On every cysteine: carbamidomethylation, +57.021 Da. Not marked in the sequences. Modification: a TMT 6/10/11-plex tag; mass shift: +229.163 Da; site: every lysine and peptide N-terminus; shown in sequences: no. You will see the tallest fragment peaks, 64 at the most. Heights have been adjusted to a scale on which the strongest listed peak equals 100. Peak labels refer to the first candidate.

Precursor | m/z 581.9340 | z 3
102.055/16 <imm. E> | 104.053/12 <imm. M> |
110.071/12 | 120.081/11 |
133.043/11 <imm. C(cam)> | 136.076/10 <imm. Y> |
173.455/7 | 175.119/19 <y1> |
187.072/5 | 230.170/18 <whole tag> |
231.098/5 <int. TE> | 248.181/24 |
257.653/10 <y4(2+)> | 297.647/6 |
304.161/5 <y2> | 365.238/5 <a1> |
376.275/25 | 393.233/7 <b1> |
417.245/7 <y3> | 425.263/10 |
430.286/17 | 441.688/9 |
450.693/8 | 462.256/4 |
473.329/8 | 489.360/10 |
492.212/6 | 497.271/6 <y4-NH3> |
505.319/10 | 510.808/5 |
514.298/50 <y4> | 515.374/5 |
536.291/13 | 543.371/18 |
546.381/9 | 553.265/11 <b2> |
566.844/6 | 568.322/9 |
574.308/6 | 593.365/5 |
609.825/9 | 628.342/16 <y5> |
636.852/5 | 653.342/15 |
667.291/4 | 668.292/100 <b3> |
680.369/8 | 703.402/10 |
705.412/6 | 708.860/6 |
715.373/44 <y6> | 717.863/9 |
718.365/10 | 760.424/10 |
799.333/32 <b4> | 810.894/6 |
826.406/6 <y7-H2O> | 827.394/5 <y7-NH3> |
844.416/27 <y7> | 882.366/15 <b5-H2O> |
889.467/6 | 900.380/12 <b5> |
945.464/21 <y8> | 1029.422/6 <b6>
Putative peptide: YCDMTESNPLER
Reliability: very strong
Other contenders: -
Elemental formula: C69[13C]4H115N18[15N]O26S2; Error: -0.3 ppm; Bond coverage: 11 of 11; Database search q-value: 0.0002; Protein match: Cysteine-rich secretory protein 1 (CRISP1, P54107); Organism: Homo sapiens; Observed mass: 1742.780 Da; Order not shown by the fragments: none

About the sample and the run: Derived from Homo sapiens. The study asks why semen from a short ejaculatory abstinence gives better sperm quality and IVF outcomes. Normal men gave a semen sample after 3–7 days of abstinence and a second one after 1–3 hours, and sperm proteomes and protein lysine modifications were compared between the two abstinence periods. Experimental condition: material: sperm from semen; clinical group: normal. Enzymatic digestion was performed using trypsin. Mass spectrometer Orbitrap Fusion, fragmentation HCD.